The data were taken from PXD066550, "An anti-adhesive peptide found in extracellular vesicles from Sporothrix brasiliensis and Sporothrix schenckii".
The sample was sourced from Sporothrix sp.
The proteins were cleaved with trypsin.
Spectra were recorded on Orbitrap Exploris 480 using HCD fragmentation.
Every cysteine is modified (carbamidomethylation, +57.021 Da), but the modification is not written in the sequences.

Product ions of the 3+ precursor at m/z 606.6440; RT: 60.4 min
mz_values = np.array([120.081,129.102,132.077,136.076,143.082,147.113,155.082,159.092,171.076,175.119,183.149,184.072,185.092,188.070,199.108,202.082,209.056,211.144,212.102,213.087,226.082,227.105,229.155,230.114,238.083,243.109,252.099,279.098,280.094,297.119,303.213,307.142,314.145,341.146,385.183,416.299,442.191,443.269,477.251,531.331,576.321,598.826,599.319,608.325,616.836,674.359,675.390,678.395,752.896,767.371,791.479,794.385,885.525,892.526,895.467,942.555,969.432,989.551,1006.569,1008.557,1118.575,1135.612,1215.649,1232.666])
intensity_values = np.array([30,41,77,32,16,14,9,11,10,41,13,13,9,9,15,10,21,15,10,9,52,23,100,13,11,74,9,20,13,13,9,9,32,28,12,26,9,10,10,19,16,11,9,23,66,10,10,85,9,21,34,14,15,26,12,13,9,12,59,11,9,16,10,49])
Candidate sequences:
#1 NQAASNPENTIFDIKR	very strong, 99%
PTMs: none; Formula: C77H124N24O27; Error: +1.9 ppm; Explained intensity: 58%; Bond coverage: 13 of 15; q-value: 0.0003; Measured neutral mass: 1816.910 Da
Marked peaks: {"y5": 678.40, "b2": 243.11, "y10^2": 616.84, "y8": 1006.57, "b2-17": 226.08, "y10": 1232.67, "y1": 175.12, "y6": 791.48, "b3": 314.15, "imm F": 120.08, "NPE internal": 341.15, "y3": 416.30, "y7": 892.53, "y10-17^2": 608.33, "PE internal": 227.11, "y4": 531.33, "AA internal": 143.08, "y9": 1135.61, "PE-28 internal": 199.11, "SN-18 internal": 184.07, "AAS internal": 230.11, "b3-17": 297.12, "b4": 385.18, "y8-17": 989.55, "SN internal": 202.08, "y10-17": 1215.65, "NP internal": 212.10, "y2": 303.21, "PENT internal": 442.19, "y13^2": 752.90}